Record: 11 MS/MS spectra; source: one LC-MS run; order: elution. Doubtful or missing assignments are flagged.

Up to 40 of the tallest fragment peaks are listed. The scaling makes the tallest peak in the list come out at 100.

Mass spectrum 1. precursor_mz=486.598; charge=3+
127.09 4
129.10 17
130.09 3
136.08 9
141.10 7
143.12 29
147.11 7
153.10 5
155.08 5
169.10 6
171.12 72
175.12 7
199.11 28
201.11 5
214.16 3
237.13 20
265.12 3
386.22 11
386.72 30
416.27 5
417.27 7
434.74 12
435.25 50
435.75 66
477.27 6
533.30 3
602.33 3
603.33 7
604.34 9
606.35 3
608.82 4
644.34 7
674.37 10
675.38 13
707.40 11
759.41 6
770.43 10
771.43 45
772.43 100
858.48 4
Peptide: [Carbamidomethyl]-IADDKVNAEQAVK
Estimated probability: 0.40
Neutral mass: 1456.772 Da
Interpreted peaks: 171.12: b1, 143.12: a1, 129.10: y1-H2O, 147.11: y1, 644.34: y12^2, 759.41: y7, 858.48: y8, 608.82: y11^2, 130.09: y1-NH3, 214.16: a2

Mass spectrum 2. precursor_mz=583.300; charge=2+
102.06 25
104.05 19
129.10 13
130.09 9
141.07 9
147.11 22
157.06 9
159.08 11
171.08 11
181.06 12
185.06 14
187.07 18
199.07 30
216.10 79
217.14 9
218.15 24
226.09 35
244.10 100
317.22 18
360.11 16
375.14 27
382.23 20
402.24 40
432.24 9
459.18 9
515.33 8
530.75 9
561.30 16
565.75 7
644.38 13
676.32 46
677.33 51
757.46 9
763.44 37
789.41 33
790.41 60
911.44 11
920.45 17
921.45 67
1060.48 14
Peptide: ADTDPAYTAIK
Estimated probability: 0.50
Neutral mass: 1164.585 Da
Interpreted peaks: 763.44: y7, 147.11: y1, 382.23: y7^2, 187.07: b2, 159.08: a2, 130.09: y1-NH3

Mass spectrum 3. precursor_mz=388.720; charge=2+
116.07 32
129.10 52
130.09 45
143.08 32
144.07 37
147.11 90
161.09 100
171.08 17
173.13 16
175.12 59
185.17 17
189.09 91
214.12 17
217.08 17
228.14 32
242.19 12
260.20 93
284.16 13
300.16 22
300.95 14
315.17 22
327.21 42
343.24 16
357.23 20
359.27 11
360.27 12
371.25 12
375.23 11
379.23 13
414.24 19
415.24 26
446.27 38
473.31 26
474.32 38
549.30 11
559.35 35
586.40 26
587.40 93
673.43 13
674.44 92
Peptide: DTIADLK as its M+1 isotope
Estimated probability: 0.99
Neutral mass: 775.425 Da (M+1 peak)
Interpreted peaks: 260.20: y2, 189.09: a2, 147.11: y1, 129.10: y1-H2O, 130.09: y1-NH3, 446.27: y4, 559.35: y5, 300.16: int. IAD, 217.08: b2, 242.19: y2-H2O, 375.23: y3

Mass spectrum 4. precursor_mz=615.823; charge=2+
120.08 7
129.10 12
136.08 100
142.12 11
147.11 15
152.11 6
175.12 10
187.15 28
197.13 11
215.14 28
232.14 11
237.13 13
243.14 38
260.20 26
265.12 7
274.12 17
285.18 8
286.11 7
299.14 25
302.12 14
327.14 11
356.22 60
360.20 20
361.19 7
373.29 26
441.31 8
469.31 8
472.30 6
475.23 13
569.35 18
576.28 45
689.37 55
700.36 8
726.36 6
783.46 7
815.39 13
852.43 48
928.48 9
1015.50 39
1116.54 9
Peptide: LTYYLTNEGR as its M+1 isotope
Estimated probability: 0.99
Neutral mass: 1229.631 Da (M+1 peak)
Interpreted peaks: 136.08: immonium Y, 689.37: y6, 852.43: y7, 576.28: y5, 1015.50: y8, 187.15: a2, 215.14: b2, 299.14: int. YY-CO, 360.20: b3-H2O, 237.13: int. TY-CO, 475.23: y4, 232.14: y2, 327.14: int. YY, 197.13: b2-H2O, 175.12: y1, 1116.54: y9, 265.12: int. TY

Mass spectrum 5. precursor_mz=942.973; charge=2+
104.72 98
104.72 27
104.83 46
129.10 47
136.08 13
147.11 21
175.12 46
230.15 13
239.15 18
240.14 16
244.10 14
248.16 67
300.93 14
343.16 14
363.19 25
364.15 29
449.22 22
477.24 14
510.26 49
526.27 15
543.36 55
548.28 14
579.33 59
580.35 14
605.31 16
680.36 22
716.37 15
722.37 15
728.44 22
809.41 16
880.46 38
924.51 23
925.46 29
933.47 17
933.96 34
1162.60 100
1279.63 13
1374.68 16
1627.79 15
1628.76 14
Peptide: KQYNAEQNVEAVFDTK as its M+1 isotope
Estimated probability: 0.99
Neutral mass: 1883.931 Da (M+1 peak)
Interpreted peaks: 248.16: y2, 510.26: y4, 129.10: y1-H2O, 933.96: parent-NH3^2, 364.15: int. FDT, 363.19: y3, 680.36: y6, 147.11: y1, 239.15: b2-H2O, 933.47: parent-H2O^2, 240.14: b2-NH3, 605.31: b5, 809.41: y7, 1374.68: b12, 1627.79: y14, 343.16: int. NVE, 1279.63: y11, 230.15: y2-H2O, 136.08: immonium Y

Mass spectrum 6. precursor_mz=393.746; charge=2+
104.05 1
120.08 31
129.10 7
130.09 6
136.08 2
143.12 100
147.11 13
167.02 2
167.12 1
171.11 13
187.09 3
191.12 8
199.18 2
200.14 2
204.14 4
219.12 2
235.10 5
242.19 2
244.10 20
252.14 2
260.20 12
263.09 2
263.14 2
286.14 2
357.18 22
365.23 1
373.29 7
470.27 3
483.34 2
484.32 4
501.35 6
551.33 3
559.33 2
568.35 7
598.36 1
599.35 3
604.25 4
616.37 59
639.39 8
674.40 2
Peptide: GIDQLLK
Estimated probability: 0.90
Neutral mass: 785.477 Da
Interpreted peaks: 143.12: a2, 616.37: y5, 357.18: int. IDQ, 244.10: int. DQ, 171.11: b2, 147.11: y1, 260.20: y2, 129.10: y1-H2O, 373.29: y3, 130.09: y1-NH3, 501.35: y4, 484.32: y4-NH3, 470.27: int. IDQL, 599.35: y5-NH3, 286.14: b3, 242.19: y2-H2O, 483.34: y4-H2O, 598.36: y5-H2O

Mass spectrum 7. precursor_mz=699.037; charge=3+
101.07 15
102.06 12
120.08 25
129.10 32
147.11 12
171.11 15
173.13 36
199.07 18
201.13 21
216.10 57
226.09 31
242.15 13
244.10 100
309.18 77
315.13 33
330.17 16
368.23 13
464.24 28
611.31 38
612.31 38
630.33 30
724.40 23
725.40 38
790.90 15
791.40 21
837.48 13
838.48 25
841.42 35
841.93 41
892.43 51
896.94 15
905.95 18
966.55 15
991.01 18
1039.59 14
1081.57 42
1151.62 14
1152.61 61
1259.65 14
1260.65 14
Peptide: IGIQTSSFPAAKPFTDEQR as its M+2 isotope
Estimated probability: 0.80
Alternatives: IGIQ[Deamidated]TSSFPAAKPFTDEQR as its M+1 isotope (prob. 0.10)
The extra dalton could be deamidation or an isotope peak.
Neutral mass: 2094.089 Da (M+2 peak)
Interpreted peaks (best match): 892.43: y7, 841.93: y15^2 isotope, 841.42: y15^2, 630.33: y11^2, 120.08: immonium F, 791.40: y14^2 isotope, 101.07: immonium Q, 790.90: y14^2, 896.94: y16-NH3^2, 171.11: b2, 1260.65: y11 isotope, 1259.65: y11, 102.06: immonium E

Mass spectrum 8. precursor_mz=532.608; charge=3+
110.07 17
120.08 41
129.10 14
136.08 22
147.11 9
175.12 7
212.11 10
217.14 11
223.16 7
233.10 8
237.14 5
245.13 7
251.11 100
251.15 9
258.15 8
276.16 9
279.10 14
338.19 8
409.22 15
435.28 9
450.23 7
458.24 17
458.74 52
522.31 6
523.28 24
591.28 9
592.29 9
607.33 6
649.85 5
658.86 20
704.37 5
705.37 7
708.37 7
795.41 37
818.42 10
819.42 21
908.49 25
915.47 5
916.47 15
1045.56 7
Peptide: DYATVHISTGDIFR as its M+1 isotope
Estimated probability: 0.99
Neutral mass: 1594.802 Da (M+1 peak)
Interpreted peaks: 251.11: a2, 120.08: immonium F, 795.41: y7, 908.49: y8, 523.28: y9^2, 136.08: immonium Y, 658.86: y12^2, 110.07: immonium H, 409.22: int. ATVH, 279.10: b2, 435.28: y3, 338.19: int. TVH, 708.37: y6, 1045.56: y9, 175.12: y1, 607.33: y5, 237.14: int. VH, 649.85: y12-H2O^2

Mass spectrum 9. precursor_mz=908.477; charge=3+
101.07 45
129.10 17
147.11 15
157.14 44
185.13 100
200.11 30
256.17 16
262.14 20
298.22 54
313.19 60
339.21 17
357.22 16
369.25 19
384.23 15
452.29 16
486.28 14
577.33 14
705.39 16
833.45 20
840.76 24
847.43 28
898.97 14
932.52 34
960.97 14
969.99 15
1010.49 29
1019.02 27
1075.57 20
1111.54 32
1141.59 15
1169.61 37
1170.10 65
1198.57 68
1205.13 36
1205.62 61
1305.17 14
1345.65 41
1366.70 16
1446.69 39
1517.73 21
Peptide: IAQAGMLVQDAEKGDYVVQQTDLTK as its M+2 isotope
Estimated probability: 0.90
Neutral mass: 2722.409 Da (M+2 peak)
Interpreted peaks: 185.13: b2, 1170.10: y21^2 isotope, 313.19: b3, 101.07: immonium Q, 157.14: a2, 1169.61: y21^2, 1205.13: y22^2, 932.52: y8, 1019.02: y18^2, 1075.57: y19^2, 833.45: y7, 129.10: y1-H2O, 1366.70: y12, 705.39: y6, 147.11: y1, 384.23: b4, 577.33: y5, 960.97: y17-NH3^2

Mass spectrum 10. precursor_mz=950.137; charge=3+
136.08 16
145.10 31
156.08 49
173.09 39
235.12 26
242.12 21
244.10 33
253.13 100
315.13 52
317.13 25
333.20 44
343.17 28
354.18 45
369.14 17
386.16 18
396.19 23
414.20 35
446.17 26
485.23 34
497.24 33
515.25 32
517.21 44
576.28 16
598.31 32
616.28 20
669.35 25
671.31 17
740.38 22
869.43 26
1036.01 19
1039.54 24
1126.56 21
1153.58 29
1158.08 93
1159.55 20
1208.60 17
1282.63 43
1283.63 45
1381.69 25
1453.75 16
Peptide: TATSATPFGLTTSGAELDWHQVQDWK as its M+1 isotope
Estimated probability: 0.60
Neutral mass: 2847.389 Da (M+1 peak)
Interpreted peaks: 1158.08: y20^2, 333.20: y2, 173.09: b2, 414.20: b5-H2O, 515.25: b6-H2O, 145.10: a2, 343.17: b4-H2O, 1126.56: y8, 1036.01: y18^2, 1208.60: y21^2, 576.28: y4

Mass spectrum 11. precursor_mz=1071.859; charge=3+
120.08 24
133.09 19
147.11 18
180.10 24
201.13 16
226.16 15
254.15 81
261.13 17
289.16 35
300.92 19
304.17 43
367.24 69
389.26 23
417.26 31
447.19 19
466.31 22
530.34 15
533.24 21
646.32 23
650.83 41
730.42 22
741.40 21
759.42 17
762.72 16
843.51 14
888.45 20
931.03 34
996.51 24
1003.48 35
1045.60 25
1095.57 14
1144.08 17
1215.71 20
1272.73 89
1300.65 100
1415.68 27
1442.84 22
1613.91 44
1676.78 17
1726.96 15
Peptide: LM[Oxidation]DALNMKPYELFGSADPSIDELLEDNR as its M+1 isotope
Estimated probability: 0.85
Neutral mass: 3212.555 Da (M+1 peak)
Interpreted peaks: 1300.65: y11, 650.83: y11^2, 289.16: y2, 1003.48: y8, 1415.68: y12, 120.08: immonium F, 646.32: y5, 741.40: y6-H2O, 533.24: y4, 888.45: y7, 447.19: b4, 261.13: b2

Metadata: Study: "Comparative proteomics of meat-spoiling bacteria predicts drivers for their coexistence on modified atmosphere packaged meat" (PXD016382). Recorded for this sample: material: bacterial cells; medium: meat simulation medium; time: exponential growth phase. Digestion: trypsin. Which instrument and fragmentation? Q Exactive HF-X and HCD.